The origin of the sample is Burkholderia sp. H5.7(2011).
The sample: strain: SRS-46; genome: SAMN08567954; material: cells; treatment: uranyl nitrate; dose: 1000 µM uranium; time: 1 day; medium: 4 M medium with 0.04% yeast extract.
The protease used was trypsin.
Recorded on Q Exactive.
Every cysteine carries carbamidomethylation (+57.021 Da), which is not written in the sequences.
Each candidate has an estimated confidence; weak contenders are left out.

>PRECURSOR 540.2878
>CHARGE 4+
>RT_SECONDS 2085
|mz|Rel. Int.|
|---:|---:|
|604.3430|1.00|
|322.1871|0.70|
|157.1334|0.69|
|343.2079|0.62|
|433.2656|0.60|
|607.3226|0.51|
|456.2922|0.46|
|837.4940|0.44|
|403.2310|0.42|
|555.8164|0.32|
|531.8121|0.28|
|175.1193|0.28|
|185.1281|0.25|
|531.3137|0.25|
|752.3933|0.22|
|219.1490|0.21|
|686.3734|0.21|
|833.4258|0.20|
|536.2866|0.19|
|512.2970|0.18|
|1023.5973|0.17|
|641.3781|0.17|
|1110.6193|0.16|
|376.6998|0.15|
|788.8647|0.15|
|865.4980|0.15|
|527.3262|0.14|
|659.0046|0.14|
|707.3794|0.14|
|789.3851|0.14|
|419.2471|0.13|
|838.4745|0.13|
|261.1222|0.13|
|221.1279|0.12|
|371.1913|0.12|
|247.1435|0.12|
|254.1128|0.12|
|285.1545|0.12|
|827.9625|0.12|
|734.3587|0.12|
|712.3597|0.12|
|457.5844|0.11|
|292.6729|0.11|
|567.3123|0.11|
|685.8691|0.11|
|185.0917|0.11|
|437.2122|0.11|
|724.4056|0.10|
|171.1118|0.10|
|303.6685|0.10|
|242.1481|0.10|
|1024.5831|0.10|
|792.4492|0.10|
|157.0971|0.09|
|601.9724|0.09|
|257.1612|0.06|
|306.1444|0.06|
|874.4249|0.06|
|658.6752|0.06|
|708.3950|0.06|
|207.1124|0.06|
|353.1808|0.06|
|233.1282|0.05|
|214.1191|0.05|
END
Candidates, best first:
1. ALGLKVTSHDATNDKAVDFR 99%
Modifications: none | Precursor error: +2.0 ppm | Bonds covered: 10 of 19 | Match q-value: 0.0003 | Residues whose order the peaks leave open: A1-L2, K5-V6, T7-D14
Matched peaks: 157.1334 = a2 | 175.1193 = y1 | 185.1281 = b2 | 242.1481 = b3 | 322.1871 = y2 | 437.2122 = y3 | 536.2866 = y4 | 601.9724 = y16+++ | 607.3226 = y5 | 658.6752 = y18+++ | 712.3597 = b14++ | 788.8647 = y14++ | 833.4258 = y7-NH3